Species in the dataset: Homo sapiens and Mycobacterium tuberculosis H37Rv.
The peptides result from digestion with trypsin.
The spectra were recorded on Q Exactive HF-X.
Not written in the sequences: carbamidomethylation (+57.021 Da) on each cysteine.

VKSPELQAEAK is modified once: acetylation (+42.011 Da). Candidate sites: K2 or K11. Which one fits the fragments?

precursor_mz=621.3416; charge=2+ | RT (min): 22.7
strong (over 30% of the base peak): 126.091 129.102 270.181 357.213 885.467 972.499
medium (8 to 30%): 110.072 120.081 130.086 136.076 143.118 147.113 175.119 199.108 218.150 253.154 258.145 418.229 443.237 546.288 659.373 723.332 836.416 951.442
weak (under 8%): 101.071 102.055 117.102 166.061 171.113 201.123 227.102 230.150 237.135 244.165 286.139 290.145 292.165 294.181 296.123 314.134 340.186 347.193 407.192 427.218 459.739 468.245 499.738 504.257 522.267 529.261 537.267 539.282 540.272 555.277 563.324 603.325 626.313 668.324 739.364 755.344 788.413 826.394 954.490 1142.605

The location is K2: VK[Acetyl]SPELQAEAK. b2 at 270.181, y8 at 885.467 and y9 at 972.499: consistent with K2, not with K11.

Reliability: good
Explained peaks: immonium Q (101.071), immonium E (102.055), immonium K(ac)-NH3 (126.091), y1-H2O (129.102), y1-NH3 (130.086), immonium K(ac) (143.118), y1 (147.113), internal-PE-CO (199.108), y2-NH3 (201.123), y2 (218.150), internal-PE (227.102), internal-K[Acetyl]S-CO (230.150), b2-NH3 (253.154), internal-K[Acetyl]S (258.145), b2 (270.181), internal-SPE-H2O (296.123), internal-SPE (314.134), b3-NH3 (340.186), y3 (347.193), b3 (357.213), y4 (418.229), internal-SPEL (427.218), y8^2+ (443.237), internal-PELQ (468.245), b9-NH3^2+ (504.257), y5-NH3 (529.261), b10-H2O^2+ (539.282), y5 (546.288), y6 (659.373), internal-PELQAE (668.324), y7 (788.413), y8 (885.467), y9-H2O (954.490), y9 (972.499), y10 (1142.605)